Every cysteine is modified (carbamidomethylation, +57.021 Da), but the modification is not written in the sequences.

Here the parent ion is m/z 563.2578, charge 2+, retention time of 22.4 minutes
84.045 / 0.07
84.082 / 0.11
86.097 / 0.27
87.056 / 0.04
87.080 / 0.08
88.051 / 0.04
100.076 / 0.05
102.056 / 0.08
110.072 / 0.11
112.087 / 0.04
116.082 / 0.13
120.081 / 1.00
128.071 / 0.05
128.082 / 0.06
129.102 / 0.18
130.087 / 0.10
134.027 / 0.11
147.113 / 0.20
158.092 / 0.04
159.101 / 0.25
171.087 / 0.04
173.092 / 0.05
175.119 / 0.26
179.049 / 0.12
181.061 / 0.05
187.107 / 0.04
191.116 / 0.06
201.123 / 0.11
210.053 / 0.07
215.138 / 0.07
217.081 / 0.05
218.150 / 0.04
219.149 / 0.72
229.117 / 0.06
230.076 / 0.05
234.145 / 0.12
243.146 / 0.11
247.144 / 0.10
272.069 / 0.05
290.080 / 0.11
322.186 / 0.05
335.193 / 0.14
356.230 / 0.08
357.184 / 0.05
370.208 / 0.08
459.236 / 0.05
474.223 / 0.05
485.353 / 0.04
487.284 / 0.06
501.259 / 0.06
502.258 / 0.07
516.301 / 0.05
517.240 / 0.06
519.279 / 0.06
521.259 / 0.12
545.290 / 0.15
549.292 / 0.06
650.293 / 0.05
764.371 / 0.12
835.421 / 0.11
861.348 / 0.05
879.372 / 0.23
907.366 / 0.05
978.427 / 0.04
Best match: FVDNEGETSK
Confidence: 0.99
Could also be: none close
Chemical formula: C47H72N12O20; Matched intensity: 45%; Bonds covered: 5 of 9; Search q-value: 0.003; Species: Caenorhabditis elegans; Measured neutral mass: 1124.501 Da; Residues whose order the peaks leave open: F1-V2, D3-E5, G6-E7
Annotated peaks:
84.045 / 0.07 [immonium E-H2O]
84.082 / 0.11 [immonium K-NH3]
86.097 / 0.27 [?]
87.056 / 0.04 [immonium N]
87.080 / 0.08 [?]
88.051 / 0.04 [?]
100.076 / 0.05 [?]
102.056 / 0.08 [immonium E]
110.072 / 0.11 [?]
112.087 / 0.04 [?]
116.082 / 0.13 [?]
120.081 / 1.00 [immonium F]
128.071 / 0.05 [?]
128.082 / 0.06 [?]
129.102 / 0.18 [y1-H2O]
130.087 / 0.10 [y1-NH3]
134.027 / 0.11 [?]
147.113 / 0.20 [y1]
158.092 / 0.04 [?]
159.101 / 0.25 [?]
171.087 / 0.04 [?]
173.092 / 0.05 [?]
175.119 / 0.26 [?]
179.049 / 0.12 [?]
181.061 / 0.05 [?]
187.107 / 0.04 [?]
191.116 / 0.06 [?]
201.123 / 0.11 [?]
210.053 / 0.07 [?]
215.138 / 0.07 [?]
217.081 / 0.05 [?]
218.150 / 0.04 [?]
219.149 / 0.72 [a2]
229.117 / 0.06 [?]
230.076 / 0.05 [?]
234.145 / 0.12 [y2]
243.146 / 0.11 [?]
247.144 / 0.10 [b2]
272.069 / 0.05 [?]
290.080 / 0.11 [?]
322.186 / 0.05 [?]
335.193 / 0.14 [y3]
356.230 / 0.08 [?]
357.184 / 0.05 [?]
370.208 / 0.08 [?]
459.236 / 0.05 [?]
474.223 / 0.05 [?]
485.353 / 0.04 [?]
487.284 / 0.06 [?]
501.259 / 0.06 [?]
502.258 / 0.07 [?]
516.301 / 0.05 [?]
517.240 / 0.06 [?]
519.279 / 0.06 [?]
521.259 / 0.12 [y5]
545.290 / 0.15 [?]
549.292 / 0.06 [?]
650.293 / 0.05 [?]
764.371 / 0.12 [?]
835.421 / 0.11 [?]
861.348 / 0.05 [?]
879.372 / 0.23 [y8]
907.366 / 0.05 [?]
978.427 / 0.04 [?]

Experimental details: Organisms in this study: Caenorhabditis elegans and Homo sapiens. Enzymatic digestion was performed using trypsin. Instrument: Q Exactive HF; fragmentation: HCD.